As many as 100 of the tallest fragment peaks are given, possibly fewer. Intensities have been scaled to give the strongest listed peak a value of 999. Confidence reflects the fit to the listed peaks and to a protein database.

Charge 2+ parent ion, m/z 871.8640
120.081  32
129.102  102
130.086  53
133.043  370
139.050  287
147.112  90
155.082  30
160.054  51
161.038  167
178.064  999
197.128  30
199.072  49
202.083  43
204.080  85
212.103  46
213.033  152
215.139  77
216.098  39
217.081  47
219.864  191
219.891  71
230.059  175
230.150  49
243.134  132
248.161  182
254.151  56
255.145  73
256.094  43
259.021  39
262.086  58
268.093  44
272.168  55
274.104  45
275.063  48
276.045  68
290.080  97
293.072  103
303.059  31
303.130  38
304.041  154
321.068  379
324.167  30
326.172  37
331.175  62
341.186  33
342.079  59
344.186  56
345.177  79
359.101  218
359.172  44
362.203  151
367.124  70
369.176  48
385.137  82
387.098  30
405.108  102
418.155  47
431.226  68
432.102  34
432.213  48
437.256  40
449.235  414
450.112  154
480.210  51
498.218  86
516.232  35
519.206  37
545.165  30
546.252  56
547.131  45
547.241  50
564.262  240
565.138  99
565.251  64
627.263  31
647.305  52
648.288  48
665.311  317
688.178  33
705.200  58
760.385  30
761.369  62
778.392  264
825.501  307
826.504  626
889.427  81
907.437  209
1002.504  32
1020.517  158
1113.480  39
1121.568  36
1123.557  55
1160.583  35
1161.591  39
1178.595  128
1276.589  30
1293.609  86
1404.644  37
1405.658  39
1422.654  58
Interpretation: C[Carbamidomethyl]C[Carbamidomethyl]EDGTLELTDSNTK
Reliability: high
Mods: carbamidomethylation on C1 and carbamidomethylation on C2; Monoisotopic mass: 1741.7135 Da; Precursor error: -0.0 ppm; Bond coverage: 13 of 14; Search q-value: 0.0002; Precursor neutral mass: 1741.713 Da
Peaks accounted for: 147.11 y1 +K; 248.16 y2 +T; 362.20 y3 +N; 449.24 y4 +S; 564.26 y5 +D; 665.31 y6 +T; 778.39 y7 +L; 907.44 y8 +E; 1020.52 y9 +L; 1121.57 y10 +T; 1178.60 y11 +G; 1293.61 y12 +D; 647.31 y12++; 1422.65 y13 +E; 321.07 b2 +C[Carbamidomethyl]C[Carbamidomethyl]; 450.11 b3 +E; 565.14 b4 +D; 129.10 y1-H2O; 130.09 y1-NH3; 230.15 y2-H2O; 345.18 y3-NH3; 431.23 y4-H2O; 432.21 y4-NH3; 546.25 y5-H2O; 547.24 y5-NH3; 648.29 y6-NH3; 760.39 y7-H2O; 761.37 y7-NH3; 889.43 y8-H2O; 1002.50 y9-H2O; 1160.58 y11-H2O; 1276.59 y12-NH3; 1404.64 y13-H2O; 303.06 b2-H2O; 432.10 b3-H2O; 547.13 b4-H2O; 705.20 b6-H2O; 133.04 a1; 293.07 a2; 197.13 internal-TL-H2O; 199.07 internal-TD-H2O; 202.08 internal-SN; 215.14 internal-TL; 216.10 internal-NT; 217.08 internal-TD; 243.13 internal-LE; 256.09 internal-DGT-H2O; 262.09 internal-C[Carbamidomethyl]E-CO; 274.10 internal-DGT; 290.08 internal-C[Carbamidomethyl]E; 303.13 internal-SNT; 387.10 internal-C[Carbamidomethyl]ED-H2O; 405.11 internal-C[Carbamidomethyl]ED; 418.16 internal-TDSN; 1161.59 y11-H2O isotope; 1405.66 y13-H2O isotope

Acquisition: Cleaved with trypsin. The measurements used Q Exactive HF as the mass spectrometer and HCD for fragmentation.